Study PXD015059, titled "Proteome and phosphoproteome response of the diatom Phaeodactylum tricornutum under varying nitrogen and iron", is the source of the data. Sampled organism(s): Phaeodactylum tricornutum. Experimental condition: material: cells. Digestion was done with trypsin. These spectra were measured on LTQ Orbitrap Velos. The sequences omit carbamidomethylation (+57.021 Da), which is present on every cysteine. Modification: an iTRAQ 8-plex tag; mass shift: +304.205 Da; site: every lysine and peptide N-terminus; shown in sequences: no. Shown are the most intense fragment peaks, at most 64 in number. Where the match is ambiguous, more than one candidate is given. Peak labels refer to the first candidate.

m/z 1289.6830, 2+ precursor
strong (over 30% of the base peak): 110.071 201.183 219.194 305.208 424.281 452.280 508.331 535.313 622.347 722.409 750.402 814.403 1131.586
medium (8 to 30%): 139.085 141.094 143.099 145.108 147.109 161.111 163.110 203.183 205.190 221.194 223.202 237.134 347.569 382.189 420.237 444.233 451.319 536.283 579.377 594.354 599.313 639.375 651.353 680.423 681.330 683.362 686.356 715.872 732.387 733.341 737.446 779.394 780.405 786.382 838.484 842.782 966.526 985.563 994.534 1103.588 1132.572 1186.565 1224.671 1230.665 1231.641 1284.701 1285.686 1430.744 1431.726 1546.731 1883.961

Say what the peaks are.
451.32 = y1; 508.33 = y2; 579.38 = y3; 680.42 = y4; 737.45 = y5; 838.48 = y6; 985.56 = y7; 1284.70 = y10; 452.28 = b1; 599.31 = b2; 686.36 = b3; 814.40 = b4; 683.36 = b9++; 535.31 = b2-CH4SO; 622.35 = b3-CH4SO; 750.40 = b4-CH4SO; 994.53 = b6-CH4SO; 1131.59 = b7-CH4SO; 424.28 = a1; 382.19 = internal PFH; 681.33 = internal PFHVAE; 110.07 = immonium H

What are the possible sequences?
  FM[Oxidation]SQPFHVAEVFTGTAGK - firm

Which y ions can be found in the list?
y1, y2, y3, y4, y5, y6, y7 and y10.

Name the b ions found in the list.
b1, b2, b3, b4 and b9.

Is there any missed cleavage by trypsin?
No missed cleavages.

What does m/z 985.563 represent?
m/z 985.563 is identified as y7, representing the last 7 residues (FTGTAGK), charge 1+.